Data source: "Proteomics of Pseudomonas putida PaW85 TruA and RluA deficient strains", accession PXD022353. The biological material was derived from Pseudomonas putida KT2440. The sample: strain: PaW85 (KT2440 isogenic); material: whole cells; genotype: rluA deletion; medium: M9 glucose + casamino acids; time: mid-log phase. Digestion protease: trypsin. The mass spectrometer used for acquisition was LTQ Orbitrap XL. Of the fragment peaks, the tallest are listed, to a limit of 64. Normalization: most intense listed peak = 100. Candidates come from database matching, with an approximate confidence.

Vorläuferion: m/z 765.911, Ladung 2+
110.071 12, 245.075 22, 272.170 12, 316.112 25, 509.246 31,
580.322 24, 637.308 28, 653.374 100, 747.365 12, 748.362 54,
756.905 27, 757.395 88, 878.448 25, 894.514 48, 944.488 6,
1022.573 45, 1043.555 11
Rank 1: VGTNHQQLPVNAPR
Match probability: 0.90
Not ruled out: -
Modifications: none
Elemental formula: C65H107N23O20
Theoretical neutral mass: 1529.8063 Da
Explained intensity: 77%
Bonds covered: 5 of 13
Precursor neutral mass: 1529.807 Da
Order not shown by the fragments: V1-N4, Q7-L8, P9-A12, P13-R14
Peak annotations:
110.071 12 imm H, 245.075 22 ?, 272.170 12 y2, 316.112 25 ?, 509.246 31 b5,
580.322 24 y10²⁺, 637.308 28 b6, 653.374 100 y6, 747.365 12 ?, 748.362 54 ?,
756.905 27 parent-H2O²⁺, 757.395 88 parent-NH3²⁺, 878.448 25 b8, 894.514 48 y8, 944.488 6 ?,
1022.573 45 y9, 1043.555 11 ?